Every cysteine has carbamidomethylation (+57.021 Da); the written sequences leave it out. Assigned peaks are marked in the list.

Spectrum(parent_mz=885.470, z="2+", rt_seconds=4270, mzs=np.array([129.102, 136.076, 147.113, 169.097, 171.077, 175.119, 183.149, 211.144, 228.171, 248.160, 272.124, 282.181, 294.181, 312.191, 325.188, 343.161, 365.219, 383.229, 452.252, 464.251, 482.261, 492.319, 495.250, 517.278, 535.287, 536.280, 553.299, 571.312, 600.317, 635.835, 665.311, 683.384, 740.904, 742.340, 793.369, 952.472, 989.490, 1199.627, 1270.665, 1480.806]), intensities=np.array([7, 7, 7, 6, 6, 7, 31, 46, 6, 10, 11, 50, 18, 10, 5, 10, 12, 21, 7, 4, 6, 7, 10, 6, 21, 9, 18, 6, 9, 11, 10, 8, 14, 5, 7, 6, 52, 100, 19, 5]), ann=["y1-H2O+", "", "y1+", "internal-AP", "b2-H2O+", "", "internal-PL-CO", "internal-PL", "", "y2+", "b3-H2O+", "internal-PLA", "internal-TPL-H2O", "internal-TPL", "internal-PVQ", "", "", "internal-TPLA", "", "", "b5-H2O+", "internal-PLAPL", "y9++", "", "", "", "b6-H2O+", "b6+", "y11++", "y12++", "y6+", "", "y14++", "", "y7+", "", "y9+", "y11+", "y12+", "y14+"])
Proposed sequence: TSTPLAPLPVQSQSDTK (99%)
Modified residues: none
Formula: C76H128N20O28
Calculated monoisotopic mass: 1768.9207 Da
Explained intensity: 82%
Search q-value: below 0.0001
Protein match: [F-actin]-monooxygenase MICAL3 (MICAL3, Q7RTP6)
Protein's organism: Homo sapiens
Measured neutral mass: 1768.925 Da
Residues the ladder does not order: T1-T3, P4-L5, P7-L8, P9-V10, S12-D15

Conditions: Species in the dataset: Homo sapiens and Mus musculus. The sample: material: pancreatic islets. Digestion enzyme: trypsin. Acquired on Q Exactive with HCD.